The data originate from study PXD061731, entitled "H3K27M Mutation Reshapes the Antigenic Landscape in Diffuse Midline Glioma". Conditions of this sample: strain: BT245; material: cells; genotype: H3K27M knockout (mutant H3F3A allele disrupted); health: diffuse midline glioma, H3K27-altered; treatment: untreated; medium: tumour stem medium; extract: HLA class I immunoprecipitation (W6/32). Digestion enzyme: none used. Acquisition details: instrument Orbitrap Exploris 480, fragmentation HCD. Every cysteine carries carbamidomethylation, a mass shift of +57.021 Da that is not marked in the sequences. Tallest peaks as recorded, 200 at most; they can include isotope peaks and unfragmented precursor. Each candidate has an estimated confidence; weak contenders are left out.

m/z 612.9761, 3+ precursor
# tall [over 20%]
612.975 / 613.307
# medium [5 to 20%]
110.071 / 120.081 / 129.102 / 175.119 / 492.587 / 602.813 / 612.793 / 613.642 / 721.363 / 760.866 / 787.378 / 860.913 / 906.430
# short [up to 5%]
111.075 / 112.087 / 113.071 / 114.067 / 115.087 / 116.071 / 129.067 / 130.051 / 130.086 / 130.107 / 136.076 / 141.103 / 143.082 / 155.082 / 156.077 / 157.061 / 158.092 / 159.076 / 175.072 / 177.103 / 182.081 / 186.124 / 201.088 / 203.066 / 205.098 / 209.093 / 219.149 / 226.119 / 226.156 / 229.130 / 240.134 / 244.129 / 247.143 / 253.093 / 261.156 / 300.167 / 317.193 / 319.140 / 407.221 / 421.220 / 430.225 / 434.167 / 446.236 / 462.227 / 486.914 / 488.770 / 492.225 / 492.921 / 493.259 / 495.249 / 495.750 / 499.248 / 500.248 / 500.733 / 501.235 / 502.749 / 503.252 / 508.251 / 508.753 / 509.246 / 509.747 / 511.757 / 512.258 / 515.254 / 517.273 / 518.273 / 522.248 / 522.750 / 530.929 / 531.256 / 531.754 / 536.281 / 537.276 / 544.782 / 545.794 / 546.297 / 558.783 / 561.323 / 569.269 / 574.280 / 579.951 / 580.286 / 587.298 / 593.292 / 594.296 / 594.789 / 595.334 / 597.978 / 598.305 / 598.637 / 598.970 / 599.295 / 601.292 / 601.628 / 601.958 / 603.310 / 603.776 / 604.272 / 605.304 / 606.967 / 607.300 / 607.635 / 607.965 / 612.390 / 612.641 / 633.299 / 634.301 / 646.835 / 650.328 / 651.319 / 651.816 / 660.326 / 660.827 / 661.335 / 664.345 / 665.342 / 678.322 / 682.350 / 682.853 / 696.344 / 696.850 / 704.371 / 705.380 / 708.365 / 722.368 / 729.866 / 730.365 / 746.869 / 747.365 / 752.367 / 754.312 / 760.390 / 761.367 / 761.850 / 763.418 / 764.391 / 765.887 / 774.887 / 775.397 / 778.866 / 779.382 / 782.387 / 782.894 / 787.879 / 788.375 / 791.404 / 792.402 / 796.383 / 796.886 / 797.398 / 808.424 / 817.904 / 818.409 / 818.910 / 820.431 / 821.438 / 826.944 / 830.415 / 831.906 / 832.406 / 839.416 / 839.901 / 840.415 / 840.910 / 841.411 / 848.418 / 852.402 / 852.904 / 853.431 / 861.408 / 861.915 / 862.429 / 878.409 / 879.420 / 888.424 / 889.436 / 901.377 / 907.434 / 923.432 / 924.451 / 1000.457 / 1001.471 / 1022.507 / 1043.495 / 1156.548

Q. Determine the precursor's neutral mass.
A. It comes to 1835.906 Da, via (m/z − 1.00728) × 3.

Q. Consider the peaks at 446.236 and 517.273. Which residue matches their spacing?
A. The separation is 71.037, consistent with alanine (A) at residue mass 71.037.

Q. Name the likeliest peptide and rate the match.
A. VFDRDNNRVGFAEAAR (confidence 0.99)

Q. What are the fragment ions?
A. immonium R-NH3 (112.087), internal-AA-CO (115.087), immonium F (120.081), internal-AA (143.082), y1-NH3 (158.092), y1 (175.119), internal-GF-CO (177.103), internal-AE (201.088), internal-GF (205.098), a2 (219.149), b2 (247.143), y3-NH3 (300.167), y3 (317.193), y4 (446.236), y9++ (488.770), y13+++ (492.587), y13+++ M+1 (492.921), y13+++ M+2 (493.259), y5-NH3 (500.248), b8-NH3++ (500.733), b8-NH3++ M+1 (501.235), b8++ (509.246), b8++ M+1 (509.747), y5 (517.273), y5 M+1 (518.273), y14+++ (530.929), y10-NH3++ (537.276), y10++ (545.794), y10++ M+1 (546.297), b9++ (558.783), y15+++ (579.951), y15+++ M+1 (580.286), y11-NH3++ (594.296), y11++ (602.813), y11++ M+1 (603.310), a5 (605.304), parent-H2O+++ (606.967), parent-NH3+++ (607.300), parent-NH3+++ M+1 (607.635), parent-NH3+++ M+2 (607.965), parent+++ (612.975), parent+++ M+1 (613.307), parent+++ M+2 (613.642), b5 (633.299), b5 M+1 (634.301), y12-H2O++ (651.319), b11-H2O++ (651.816), y12++ (660.326), y12++ M+1 (660.827), y12++ M+2 (661.335), y6 (664.345), b12++ (696.344), b12++ M+1 (696.850), y7 (721.363), y7 M+1 (722.368), y13-NH3++ (729.866), y13-NH3++ M+1 (730.365), b13++ (760.866), b13++ M+1 (761.367), b14-H2O++ (787.378), b14-H2O++ M+1 (787.879), b14-H2O++ M+2 (788.375), b14++ (796.383), b14++ M+1 (796.886), y8 (820.431), y8 M+1 (821.438), b15++ (831.906), b15++ M+1 (832.406), y15-NH3++ (860.913), y15-NH3++ M+1 (861.408), y15-NH3++ M+2 (861.915), b8-NH3 (1000.457), b10-NH3 (1156.548)